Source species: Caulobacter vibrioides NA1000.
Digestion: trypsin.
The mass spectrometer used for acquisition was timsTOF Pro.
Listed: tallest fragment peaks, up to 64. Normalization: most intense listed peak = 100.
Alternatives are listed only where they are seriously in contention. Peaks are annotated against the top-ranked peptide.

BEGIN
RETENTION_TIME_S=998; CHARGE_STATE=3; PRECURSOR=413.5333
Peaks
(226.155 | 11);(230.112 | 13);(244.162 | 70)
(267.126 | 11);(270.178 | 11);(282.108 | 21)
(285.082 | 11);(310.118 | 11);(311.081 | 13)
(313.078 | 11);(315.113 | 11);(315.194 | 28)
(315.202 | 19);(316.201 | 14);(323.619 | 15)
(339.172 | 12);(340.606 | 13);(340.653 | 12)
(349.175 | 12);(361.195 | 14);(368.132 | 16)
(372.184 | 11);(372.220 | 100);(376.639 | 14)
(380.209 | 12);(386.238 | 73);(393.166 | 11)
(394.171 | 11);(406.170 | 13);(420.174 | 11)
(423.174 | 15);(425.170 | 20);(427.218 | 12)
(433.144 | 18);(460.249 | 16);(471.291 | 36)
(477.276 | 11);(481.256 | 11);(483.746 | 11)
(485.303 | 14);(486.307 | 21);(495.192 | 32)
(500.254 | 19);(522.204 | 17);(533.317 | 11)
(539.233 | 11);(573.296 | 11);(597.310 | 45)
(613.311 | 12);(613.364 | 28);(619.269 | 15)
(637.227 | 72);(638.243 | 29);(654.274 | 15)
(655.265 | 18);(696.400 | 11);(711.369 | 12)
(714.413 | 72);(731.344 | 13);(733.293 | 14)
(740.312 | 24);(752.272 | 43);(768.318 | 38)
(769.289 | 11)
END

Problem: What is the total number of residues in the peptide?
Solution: A total of 12 residues.

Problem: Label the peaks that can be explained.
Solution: 244.162 is y2 +PK, 315.202 is y3 +A, 372.220 is y4 +G, 471.291 is y5 +V, 539.233 is b5, 654.274 is b6 +D, 768.318 is b7 +N, 226.155 is y2-H2O, 393.166 is b3-H2O, 740.312 is a7

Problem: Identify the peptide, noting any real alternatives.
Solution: WSHGADNVGAPK [99%]
Apparently also in the isolation window: LTQVAPAK (2+, m/z 414.25): 386.238 is y4, 485.303 is y5, 613.364 is y6, 714.413 is y7